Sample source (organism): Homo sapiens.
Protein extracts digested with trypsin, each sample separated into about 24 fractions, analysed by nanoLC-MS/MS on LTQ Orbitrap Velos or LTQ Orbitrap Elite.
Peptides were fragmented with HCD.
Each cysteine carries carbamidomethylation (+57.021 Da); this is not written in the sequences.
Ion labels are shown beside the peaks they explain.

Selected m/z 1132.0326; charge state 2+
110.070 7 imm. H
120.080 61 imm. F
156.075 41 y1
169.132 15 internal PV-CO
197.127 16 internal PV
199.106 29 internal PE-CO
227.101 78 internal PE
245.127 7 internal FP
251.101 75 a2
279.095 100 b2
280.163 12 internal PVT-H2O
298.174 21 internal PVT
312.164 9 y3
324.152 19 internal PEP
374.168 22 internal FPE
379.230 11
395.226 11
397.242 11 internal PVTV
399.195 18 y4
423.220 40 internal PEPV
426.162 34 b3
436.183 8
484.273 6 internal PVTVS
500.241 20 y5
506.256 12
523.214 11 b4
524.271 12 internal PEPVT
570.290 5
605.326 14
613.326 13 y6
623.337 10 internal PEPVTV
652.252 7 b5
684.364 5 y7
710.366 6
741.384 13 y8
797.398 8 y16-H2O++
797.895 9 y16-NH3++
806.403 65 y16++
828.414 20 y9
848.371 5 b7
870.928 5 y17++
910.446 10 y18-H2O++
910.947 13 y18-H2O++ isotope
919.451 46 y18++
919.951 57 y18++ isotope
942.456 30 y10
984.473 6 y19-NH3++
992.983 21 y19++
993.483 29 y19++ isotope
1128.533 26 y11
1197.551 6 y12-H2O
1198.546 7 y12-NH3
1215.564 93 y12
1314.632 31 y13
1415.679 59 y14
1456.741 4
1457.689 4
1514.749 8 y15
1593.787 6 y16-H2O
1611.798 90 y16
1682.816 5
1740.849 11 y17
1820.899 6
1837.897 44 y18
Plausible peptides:
  DYFPEPVTVSWNSGALTSGVH - high, 99%
Modified residues: none | Calculated monoisotopic mass: 2262.0593 Da | Mass error: -3.8 ppm | Matched intensity: 94% | Cleavages seen: 18 of 20 | Order not shown by the fragments: D1-Y2, G19-V20